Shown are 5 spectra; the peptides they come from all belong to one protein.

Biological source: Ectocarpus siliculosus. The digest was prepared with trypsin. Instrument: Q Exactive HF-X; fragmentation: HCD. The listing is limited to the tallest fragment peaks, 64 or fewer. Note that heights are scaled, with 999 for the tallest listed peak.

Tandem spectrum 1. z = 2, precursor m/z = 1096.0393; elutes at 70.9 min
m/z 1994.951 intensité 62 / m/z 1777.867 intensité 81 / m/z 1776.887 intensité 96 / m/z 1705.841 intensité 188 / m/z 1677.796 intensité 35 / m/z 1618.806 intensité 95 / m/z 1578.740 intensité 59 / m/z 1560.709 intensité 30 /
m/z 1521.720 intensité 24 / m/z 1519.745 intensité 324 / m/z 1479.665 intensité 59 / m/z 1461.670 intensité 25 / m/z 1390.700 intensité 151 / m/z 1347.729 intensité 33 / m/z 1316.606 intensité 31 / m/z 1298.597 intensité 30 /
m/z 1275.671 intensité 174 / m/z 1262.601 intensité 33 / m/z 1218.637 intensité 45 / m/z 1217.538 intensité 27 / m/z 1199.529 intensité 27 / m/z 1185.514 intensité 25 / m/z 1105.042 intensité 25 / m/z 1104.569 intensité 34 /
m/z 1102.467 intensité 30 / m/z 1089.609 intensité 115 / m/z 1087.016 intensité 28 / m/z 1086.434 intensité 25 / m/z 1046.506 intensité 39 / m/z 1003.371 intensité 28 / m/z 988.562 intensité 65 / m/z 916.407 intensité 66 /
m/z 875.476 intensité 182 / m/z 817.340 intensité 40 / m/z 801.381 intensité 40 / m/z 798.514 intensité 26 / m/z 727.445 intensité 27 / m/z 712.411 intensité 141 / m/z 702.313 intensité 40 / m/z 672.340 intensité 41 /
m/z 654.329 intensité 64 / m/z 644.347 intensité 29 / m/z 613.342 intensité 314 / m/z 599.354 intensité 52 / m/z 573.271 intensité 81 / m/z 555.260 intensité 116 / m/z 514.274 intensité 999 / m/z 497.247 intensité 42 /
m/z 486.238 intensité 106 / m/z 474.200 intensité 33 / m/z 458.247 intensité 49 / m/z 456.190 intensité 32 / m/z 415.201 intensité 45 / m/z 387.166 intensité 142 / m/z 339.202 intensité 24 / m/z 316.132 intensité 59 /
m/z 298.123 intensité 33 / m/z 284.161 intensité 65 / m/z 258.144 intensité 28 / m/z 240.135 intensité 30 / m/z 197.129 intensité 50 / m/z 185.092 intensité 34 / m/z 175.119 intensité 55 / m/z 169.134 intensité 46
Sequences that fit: {"VPSMASVEDGETLYVVPQNR": 0.99}
Peak labels: 169.134: a2 | 175.119: y1 | 185.092: internal PS | 197.129: b2 | 284.161: b3 | 298.123: internal PSM-H2O | 316.132: internal PSM | 415.201: b4 | 474.200: internal PSMAS | 486.238: b5 | 497.247: y4-NH3 | 514.274: y4 | 555.260: b6-H2O | 573.271: b6 | 613.342: y5 | 644.347: a7 | 654.329: b7-H2O | 672.340: b7 | 712.411: y6 | 801.381: b8 | 875.476: y7 | 916.407: b9 | 988.562: y8 | 1046.506: y19²⁺ | 1089.609: y9 | 1102.467: b11 | 1185.514: b12-H2O | 1275.671: y11 | 1298.597: b13-H2O | 1316.606: b13 | 1390.700: y12 | 1461.670: b14-H2O | 1479.665: b14 | 1519.745: y13 | 1578.740: b15 | 1618.806: y14 | 1677.796: b16 | 1705.841: y15 | 1776.887: y16 | 1994.951: y18
Likely interfering peptide: GVTFDGNAAEDTGGAMAVTGDGSVTFEKPEVVR, 3+, precursor 1095.52. Ions: 258.144: b3 | 599.354: y5 | 727.445: y6 | 1347.729: y12

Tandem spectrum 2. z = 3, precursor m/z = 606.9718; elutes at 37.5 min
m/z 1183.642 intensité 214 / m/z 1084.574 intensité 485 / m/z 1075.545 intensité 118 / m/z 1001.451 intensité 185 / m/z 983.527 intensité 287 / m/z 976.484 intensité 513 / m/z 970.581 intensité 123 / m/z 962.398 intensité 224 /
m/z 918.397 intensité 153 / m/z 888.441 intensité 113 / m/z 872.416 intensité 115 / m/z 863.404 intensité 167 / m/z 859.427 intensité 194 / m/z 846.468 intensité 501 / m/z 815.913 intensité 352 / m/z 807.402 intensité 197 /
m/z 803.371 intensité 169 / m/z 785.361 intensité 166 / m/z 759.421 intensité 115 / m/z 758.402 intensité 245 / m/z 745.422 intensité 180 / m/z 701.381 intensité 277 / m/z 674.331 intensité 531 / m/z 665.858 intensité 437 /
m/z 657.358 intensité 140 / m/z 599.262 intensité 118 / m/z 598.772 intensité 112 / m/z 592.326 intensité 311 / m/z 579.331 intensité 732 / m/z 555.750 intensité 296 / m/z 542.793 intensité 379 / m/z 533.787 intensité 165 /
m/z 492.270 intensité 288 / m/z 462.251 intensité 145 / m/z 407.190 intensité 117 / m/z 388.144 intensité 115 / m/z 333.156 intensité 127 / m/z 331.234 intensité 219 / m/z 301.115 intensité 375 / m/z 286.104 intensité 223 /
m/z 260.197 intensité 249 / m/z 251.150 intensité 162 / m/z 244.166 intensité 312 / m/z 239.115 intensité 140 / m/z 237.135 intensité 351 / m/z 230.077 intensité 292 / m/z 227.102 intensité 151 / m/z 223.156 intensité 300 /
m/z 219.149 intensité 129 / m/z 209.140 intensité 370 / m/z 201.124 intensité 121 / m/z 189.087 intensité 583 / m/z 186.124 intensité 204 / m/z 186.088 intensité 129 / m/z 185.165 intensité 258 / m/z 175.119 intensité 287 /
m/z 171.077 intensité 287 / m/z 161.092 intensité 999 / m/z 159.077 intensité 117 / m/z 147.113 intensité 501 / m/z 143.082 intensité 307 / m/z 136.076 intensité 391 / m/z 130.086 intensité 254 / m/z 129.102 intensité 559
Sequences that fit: {"TSDNAFVTHTNTAQALK": 0.99}
Peak labels: 129.102: y1-H2O | 130.086: y1-NH3 | 147.113: y1 | 161.092: a2 | 171.077: b2-H2O | 186.088: internal NA | 189.087: b2 | 201.124: internal VT | 230.077: internal DN | 239.115: internal TH | 260.197: y2 | 286.104: b3-H2O | 301.115: internal DNA | 331.234: y3 | 333.156: internal NAF | 388.144: internal SDNA | 492.270: y9²⁺ | 533.787: y10-H2O²⁺ | 542.793: y10²⁺ | 592.326: y11²⁺ | 665.858: y12²⁺ | 701.381: y13²⁺ | 745.422: y7 | 758.402: y14²⁺ | 807.402: y15-NH3²⁺ | 815.913: y15²⁺ | 846.468: y8 | 859.427: y16²⁺ | 983.527: y9 | 1084.574: y10 | 1183.642: y11

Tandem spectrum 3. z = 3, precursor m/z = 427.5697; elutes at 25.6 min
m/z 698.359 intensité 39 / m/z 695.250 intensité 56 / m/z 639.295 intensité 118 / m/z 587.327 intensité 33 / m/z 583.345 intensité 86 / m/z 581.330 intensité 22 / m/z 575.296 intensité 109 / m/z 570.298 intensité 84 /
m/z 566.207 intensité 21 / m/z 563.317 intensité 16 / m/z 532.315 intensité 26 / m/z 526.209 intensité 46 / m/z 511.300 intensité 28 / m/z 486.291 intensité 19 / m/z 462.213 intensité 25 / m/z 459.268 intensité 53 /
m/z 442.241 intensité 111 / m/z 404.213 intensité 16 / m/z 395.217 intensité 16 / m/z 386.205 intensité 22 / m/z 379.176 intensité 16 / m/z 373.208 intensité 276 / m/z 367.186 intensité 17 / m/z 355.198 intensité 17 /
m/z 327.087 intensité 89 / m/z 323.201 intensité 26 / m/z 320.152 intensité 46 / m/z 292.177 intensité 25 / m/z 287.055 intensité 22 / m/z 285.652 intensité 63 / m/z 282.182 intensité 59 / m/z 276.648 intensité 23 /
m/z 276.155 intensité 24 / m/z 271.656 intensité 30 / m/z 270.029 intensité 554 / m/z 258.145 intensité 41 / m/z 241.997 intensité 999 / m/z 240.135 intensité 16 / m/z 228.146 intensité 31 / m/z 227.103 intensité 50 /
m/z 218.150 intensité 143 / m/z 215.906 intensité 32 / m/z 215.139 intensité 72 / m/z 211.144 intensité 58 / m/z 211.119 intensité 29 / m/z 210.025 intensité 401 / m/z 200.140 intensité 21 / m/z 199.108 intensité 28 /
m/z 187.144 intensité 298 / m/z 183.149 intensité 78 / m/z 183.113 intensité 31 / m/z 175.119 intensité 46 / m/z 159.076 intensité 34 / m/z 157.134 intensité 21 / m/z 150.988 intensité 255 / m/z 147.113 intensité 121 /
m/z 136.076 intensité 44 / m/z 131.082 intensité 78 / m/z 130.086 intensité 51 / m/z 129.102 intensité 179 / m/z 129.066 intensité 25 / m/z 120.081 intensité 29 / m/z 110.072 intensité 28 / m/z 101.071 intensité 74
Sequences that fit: {"ARVDQQPLPEK": 0.99}
Peak labels: 101.071: immonium Q | 129.102: y1-H2O | 130.086: y1-NH3 | 147.113: y1 | 211.119: b2-NH3 | 228.146: b2 | 258.145: y2-H2O | 276.155: y2 | 276.648: b5-H2O²⁺ | 285.652: b5²⁺ | 292.177: y5²⁺ | 355.198: y3-H2O | 373.208: y3 | 442.241: b4 | 486.291: y4 | 570.298: b5 | 583.345: y5 | 698.359: b6

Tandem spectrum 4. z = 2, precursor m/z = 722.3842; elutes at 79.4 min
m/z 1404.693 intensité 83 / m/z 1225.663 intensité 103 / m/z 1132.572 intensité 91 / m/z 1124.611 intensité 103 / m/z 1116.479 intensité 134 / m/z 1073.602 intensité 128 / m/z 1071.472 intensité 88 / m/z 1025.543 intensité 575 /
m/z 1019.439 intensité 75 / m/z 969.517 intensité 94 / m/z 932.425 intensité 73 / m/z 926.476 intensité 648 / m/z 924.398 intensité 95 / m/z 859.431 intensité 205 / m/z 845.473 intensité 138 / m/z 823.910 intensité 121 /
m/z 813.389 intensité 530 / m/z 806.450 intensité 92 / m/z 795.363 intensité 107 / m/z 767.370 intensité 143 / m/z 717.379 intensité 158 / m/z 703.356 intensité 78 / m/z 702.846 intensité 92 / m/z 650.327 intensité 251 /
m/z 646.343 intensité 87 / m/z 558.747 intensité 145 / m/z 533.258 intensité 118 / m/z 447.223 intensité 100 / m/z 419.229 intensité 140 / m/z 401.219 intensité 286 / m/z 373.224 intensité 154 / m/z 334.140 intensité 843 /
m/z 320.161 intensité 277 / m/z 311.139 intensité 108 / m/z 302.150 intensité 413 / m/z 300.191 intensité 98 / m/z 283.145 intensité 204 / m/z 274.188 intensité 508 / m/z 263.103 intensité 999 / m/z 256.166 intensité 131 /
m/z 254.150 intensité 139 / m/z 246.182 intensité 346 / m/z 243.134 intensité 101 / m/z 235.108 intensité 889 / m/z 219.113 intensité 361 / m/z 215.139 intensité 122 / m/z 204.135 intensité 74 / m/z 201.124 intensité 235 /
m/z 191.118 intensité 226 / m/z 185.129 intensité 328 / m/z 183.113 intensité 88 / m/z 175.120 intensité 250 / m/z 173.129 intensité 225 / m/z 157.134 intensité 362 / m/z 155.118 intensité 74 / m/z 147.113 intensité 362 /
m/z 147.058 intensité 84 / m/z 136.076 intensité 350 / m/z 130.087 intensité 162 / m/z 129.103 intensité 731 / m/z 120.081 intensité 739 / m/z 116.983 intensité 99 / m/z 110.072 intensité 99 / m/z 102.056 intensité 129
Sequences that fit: {"FATVVLYFNDVR": 0.99}
Peak labels: 120.081: immonium F | 136.076: immonium Y | 175.120: y1 | 191.118: a2 | 219.113: b2 | 274.188: y2 | 300.191: internal TVV | 302.150: b3-H2O | 320.161: b3 | 401.219: b4-H2O | 419.229: b4 | 650.327: y5 | 813.389: y6 | 926.476: y7 | 1025.543: y8 | 1124.611: y9 | 1225.663: y10
Likely interfering peptide: DFAIALESDEEVKALGDDVK, 3+, precursor 722.03. Ions: 147.113: y1 | 246.182: y2 | 263.103: b2 | 334.140: b3 | 447.223: b4 | 533.258: y5 | 646.343: y6 | 717.379: y7 | 845.473: y8 | 1404.693: y13

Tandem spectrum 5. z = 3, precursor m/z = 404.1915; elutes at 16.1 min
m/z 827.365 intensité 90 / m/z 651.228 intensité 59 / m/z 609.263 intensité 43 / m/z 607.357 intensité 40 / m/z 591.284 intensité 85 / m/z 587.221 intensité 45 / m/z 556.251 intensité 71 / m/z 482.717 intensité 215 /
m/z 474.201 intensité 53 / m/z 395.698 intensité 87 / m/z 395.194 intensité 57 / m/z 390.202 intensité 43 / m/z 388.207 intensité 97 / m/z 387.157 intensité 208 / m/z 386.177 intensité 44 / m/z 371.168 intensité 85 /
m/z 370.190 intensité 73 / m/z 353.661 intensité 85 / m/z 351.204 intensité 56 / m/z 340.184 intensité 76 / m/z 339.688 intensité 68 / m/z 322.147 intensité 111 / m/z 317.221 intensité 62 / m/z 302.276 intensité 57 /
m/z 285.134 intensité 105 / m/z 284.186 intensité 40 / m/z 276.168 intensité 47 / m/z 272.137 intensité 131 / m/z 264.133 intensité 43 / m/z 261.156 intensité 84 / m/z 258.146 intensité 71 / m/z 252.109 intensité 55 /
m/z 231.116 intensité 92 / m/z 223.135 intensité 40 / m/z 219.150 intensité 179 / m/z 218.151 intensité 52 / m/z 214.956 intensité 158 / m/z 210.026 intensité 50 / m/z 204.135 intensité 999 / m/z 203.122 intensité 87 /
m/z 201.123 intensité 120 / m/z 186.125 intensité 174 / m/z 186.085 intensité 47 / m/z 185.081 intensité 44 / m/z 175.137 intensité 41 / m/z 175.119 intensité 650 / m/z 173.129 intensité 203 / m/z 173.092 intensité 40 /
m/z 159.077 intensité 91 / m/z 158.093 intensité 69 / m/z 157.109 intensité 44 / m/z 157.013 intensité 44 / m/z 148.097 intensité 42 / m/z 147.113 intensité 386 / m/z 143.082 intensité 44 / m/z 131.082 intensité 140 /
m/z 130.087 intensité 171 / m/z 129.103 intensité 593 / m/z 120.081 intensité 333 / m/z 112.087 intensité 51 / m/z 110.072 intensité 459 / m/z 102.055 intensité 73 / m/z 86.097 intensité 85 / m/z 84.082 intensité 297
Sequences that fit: {"VFHNGEHEGGK": 0.99}
Peak labels: 84.082: immonium K-NH3 | 102.055: immonium E | 110.072: immonium H | 120.081: immonium F | 129.103: y1-H2O | 130.087: y1-NH3 | 131.082: y3²⁺ | 147.113: y1 | 186.125: y2-H2O | 204.135: y2 | 219.150: a2 | 261.156: y3 | 264.133: y5²⁺ | 322.147: y9³⁺ | 371.168: y10³⁺ | 390.202: y4 | 474.201: y9-NH3²⁺ | 482.717: y9²⁺ | 556.251: y10²⁺ | 827.365: y8

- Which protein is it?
  Fe2OG dioxygenase domain-containing protein (Esi_0148_0058, D8LFE8).

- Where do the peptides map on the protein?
  ARVDQQPLPEK (74-84), VFHNGEHEGGK (102-112), VPSMASVEDGETLYVVPQNR (160-179), TSDNAFVTHTNTAQALK (262-278), FATVVLYFNDVR (334-345).

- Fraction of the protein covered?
  13% coverage, from 71 of 548 residues.